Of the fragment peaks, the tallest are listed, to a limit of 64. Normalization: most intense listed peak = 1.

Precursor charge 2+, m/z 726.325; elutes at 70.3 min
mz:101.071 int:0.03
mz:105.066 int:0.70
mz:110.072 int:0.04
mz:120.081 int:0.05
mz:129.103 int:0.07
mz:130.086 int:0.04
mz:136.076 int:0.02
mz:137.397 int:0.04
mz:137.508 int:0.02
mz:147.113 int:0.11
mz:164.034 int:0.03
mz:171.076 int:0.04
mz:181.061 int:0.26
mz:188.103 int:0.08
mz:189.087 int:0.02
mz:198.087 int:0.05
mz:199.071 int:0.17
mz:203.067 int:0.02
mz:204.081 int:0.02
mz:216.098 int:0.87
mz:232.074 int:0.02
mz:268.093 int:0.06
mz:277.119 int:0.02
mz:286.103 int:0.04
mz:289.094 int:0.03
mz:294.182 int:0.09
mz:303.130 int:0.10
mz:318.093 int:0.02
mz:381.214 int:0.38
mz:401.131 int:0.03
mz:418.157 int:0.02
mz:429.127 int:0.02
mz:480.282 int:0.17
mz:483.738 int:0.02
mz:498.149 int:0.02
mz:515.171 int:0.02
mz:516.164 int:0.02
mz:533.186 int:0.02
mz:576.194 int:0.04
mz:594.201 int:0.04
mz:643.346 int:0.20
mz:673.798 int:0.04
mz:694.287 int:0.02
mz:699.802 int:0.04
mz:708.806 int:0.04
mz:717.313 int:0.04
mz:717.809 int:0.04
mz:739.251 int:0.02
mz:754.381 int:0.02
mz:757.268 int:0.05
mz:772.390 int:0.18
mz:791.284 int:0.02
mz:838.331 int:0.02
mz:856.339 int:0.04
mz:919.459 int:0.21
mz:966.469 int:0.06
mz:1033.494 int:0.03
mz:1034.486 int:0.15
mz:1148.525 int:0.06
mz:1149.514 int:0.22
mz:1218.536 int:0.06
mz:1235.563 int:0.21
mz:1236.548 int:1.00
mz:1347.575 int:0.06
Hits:
* SQSDN[Deamidated]FEYVSFK (almost certain)
Mods: deamidation on N5
Monoisotopic mass: 1450.6252 Da
Observed mass: 1450.635 Da
Order not fixed by the main ion series: S1-Q2
Peak annotations:
m/z 147.113: y1
m/z 294.182: y2
m/z 381.214: y3
m/z 480.282: y4
m/z 643.346: y5
m/z 772.390: y6
m/z 919.459: y7
m/z 1034.486: y8
m/z 1149.514: y9
m/z 1236.548: y10
m/z 216.098: b2
m/z 303.130: b3
m/z 418.157: b4
m/z 533.186: b5
m/z 129.103: y1-H2O
m/z 130.086: y1-NH3
m/z 754.381: y6-H2O
m/z 1218.536: y10-H2O
m/z 1347.575: y11-NH3
m/z 673.798: y11-H2O^2+
m/z 198.087: b2-H2O
m/z 199.071: b2-NH3
m/z 286.103: b3-NH3
m/z 401.131: b4-NH3
m/z 515.171: b5-H2O
m/z 791.284: b7-H2O
m/z 188.103: a2
m/z 717.313: p-H2O^2+
m/z 717.809: p-NH3^2+
m/z 203.067: SD internal
m/z 277.119: FE internal
m/z 318.093: SDN[Deamidated] internal
m/z 101.071: imm(Q)
m/z 120.081: imm(F)
m/z 136.076: imm(Y)

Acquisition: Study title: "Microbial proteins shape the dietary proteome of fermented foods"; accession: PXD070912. The sample: material: tempeh; extract: SDS lysate, S-Trap tryptic peptides. Peptides were produced with trypsin as the protease. Peptides were fragmented with HCD and the spectra were recorded on Orbitrap Exploris 480.